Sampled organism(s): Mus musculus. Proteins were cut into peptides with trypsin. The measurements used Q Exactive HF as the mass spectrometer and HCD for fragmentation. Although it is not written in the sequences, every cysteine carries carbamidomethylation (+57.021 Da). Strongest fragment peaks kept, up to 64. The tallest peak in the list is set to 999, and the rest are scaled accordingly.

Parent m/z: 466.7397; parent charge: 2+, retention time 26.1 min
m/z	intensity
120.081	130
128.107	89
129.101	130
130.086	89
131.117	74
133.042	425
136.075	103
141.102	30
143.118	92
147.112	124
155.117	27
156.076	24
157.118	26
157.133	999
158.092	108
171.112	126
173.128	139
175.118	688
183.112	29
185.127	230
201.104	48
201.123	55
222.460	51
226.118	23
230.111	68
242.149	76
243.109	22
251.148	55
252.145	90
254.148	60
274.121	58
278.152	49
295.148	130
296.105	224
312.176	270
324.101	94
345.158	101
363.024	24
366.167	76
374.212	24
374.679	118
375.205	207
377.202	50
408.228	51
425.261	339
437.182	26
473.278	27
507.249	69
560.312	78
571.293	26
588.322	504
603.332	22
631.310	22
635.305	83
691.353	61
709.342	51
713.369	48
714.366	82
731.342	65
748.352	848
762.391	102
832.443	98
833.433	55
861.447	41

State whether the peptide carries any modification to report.
No reportable modification.

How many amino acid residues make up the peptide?
Residues: 7.

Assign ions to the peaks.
{"y1 +R": 175.12, "y2 +H": 312.18, "y3 +I": 425.26, "y4 +Y": 588.32, "y5 +C": 748.35, "y5²⁺": 374.68, "b2 +AL": 185.13, "b3 +C": 345.16, "y1-NH3": 158.09, "y2-NH3": 295.15, "y4-NH3": 571.29, "y5-NH3²⁺": 366.17, "a2": 157.13, "internal IH": 251.15, "internal LC": 274.12, "internal CY-CO": 296.11, "internal CY": 324.10, "internal LCY": 437.18, "imm(C(cam))": 133.04, "imm(Y)": 136.08}

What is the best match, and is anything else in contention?
ALCYIHR
Reliability: 99%